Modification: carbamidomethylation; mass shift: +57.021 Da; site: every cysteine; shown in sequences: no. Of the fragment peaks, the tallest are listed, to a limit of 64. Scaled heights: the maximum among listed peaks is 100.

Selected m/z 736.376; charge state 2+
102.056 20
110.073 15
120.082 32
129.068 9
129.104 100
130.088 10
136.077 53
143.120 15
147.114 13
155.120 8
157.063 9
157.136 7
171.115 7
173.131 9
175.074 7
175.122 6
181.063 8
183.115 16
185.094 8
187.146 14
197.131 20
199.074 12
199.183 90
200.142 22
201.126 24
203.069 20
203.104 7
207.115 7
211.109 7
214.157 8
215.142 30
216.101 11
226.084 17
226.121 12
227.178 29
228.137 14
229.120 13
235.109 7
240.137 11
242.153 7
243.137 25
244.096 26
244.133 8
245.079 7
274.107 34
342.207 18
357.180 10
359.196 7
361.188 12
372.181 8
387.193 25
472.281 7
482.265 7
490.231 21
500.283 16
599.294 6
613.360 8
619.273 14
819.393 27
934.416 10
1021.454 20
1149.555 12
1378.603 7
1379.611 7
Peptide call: none found

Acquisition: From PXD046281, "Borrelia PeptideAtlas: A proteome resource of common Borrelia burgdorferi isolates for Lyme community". Sample source (organism): Borreliella burgdorferi. Experimental condition: strain: B31; time: stationary phase; method: Q Exactive.